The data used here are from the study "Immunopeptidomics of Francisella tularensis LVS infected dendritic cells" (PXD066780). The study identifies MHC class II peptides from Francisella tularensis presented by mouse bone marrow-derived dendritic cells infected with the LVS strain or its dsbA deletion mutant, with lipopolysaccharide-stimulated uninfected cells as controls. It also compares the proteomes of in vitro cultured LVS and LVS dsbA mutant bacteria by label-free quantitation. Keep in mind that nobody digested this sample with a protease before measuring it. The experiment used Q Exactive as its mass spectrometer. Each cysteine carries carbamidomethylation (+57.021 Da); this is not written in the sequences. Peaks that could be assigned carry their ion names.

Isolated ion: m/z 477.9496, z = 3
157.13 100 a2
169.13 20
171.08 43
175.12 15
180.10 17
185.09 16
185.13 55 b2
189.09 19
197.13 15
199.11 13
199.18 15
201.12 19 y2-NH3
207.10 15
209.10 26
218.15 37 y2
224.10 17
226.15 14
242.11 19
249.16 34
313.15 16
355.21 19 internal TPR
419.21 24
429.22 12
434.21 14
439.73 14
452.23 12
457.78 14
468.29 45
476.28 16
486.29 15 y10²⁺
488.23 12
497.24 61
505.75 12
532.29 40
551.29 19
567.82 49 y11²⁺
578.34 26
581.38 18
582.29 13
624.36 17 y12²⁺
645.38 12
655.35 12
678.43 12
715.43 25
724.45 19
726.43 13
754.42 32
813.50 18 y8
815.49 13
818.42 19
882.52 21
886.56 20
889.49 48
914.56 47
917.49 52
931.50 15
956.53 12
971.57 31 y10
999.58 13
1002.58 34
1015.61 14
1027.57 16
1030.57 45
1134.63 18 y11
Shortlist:
  ALIYGTPRAATVKA: probable
Modified residues: none
Chemical formula: C65H110N18O18
Precursor mass error: +1.7 ppm
Cleavages seen: 5 of 13
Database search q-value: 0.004
Measured neutral mass: 1430.827 Da
Order not shown by the fragments: A1-L2, G5-T6, P7-V12, K13-A14